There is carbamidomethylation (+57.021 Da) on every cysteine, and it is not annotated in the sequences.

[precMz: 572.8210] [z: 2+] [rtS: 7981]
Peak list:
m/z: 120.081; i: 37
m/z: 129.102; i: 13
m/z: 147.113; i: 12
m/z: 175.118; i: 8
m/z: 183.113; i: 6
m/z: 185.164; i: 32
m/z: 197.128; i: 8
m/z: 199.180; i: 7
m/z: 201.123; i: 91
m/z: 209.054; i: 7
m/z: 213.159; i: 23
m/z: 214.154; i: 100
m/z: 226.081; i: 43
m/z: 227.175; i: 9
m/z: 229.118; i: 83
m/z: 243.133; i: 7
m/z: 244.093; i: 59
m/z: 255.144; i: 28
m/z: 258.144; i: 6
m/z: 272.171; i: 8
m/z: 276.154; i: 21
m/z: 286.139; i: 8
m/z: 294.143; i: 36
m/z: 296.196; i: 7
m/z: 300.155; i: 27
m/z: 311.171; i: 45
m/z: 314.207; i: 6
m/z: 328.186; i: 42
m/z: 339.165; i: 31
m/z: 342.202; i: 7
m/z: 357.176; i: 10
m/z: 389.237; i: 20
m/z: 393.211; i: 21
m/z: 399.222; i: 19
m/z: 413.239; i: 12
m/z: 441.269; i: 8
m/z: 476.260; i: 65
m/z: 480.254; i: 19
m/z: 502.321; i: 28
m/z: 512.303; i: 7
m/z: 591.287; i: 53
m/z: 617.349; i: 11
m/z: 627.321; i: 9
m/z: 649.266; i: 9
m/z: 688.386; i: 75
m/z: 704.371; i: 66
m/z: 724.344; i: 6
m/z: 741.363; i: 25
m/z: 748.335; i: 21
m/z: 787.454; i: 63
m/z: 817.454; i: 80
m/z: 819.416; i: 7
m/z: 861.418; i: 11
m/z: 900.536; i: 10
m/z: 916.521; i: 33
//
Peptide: DIVLIDGFPR (confidence 99%)
Calculated mass: 1143.6288 Da
Mass error: -1.2 ppm
Intensity explained: 47%
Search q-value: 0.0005
Protein: Adenylate kinase (adk, B9L9Y8)
Stretches of unproven order: D1-I2, G7-F8
Peaks accounted for: 120.08 is imm F, 175.12 is y1, 185.16 is int. IV-CO, 199.18 is int. LI-CO, 201.12 is a2, 213.16 is int. IV, 227.18 is int. LI, 229.12 is b2, 255.14 is y2-NH3, 272.17 is y2, 286.14 is int. IDG, 328.19 is b3, 342.20 is int. LID, 399.22 is int. LIDG, 441.27 is b4, 476.26 is y4, 591.29 is y5, 704.37 is y6, 817.45 is y7, 916.52 is y8
Probable second peptide in the scan: NHPNADVLLNFASFR, charge 3, m/z 572.29; its peaks: 480.25 is y4, 627.32 is y5, 649.27 is b6, 741.36 is y6, 748.34 is b7, 861.42 is b8

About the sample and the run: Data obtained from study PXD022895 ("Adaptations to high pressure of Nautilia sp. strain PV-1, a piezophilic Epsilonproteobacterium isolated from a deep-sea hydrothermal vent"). Source organism: Nautilia sp. PV-1. The proteins underwent trypsin digestion. Mass spectrometer used: Q Exactive HF.